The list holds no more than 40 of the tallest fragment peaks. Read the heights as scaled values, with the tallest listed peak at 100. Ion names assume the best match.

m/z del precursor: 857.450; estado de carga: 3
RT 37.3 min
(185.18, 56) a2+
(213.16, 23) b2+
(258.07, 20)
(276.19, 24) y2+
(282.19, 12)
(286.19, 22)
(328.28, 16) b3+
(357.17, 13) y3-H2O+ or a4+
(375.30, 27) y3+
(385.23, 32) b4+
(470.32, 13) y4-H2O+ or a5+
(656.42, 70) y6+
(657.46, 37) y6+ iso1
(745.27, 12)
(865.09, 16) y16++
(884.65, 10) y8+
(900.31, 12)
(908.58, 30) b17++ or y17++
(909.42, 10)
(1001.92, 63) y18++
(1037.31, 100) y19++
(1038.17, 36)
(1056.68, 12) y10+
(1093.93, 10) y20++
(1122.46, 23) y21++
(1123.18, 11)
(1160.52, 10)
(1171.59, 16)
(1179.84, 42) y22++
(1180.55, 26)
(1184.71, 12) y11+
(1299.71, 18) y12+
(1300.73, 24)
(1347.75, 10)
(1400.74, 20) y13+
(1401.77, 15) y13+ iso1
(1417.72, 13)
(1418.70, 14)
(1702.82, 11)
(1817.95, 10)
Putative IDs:
- VIDGIAWSNTLTDKGDEVPALVEK | 0.99
Formula: C114H184N28O39; Monoisotopic mass: 2569.3275 Da; Backbone bonds with an ion: 14 of 23; Precursor neutral mass: 2569.328 Da; Order not shown by the fragments: V1-I2, W7-S8, N9-L11, G15-D16, E17-V18, P19-L21, E23-K24

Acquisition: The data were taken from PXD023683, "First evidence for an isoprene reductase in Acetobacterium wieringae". Sample details: organism: enrichment culture (Acetobacterium wieringae and Comamonas sp.); material: cells; medium: H2/bicarbonate minimal medium; treatment: isoprene; time: 10 days. Proteolytic enzyme: trypsin. Acquisition details: instrument Orbitrap Fusion Lumos, fragmentation HCD. MS2 resolution: low (0.5 m/z tolerance).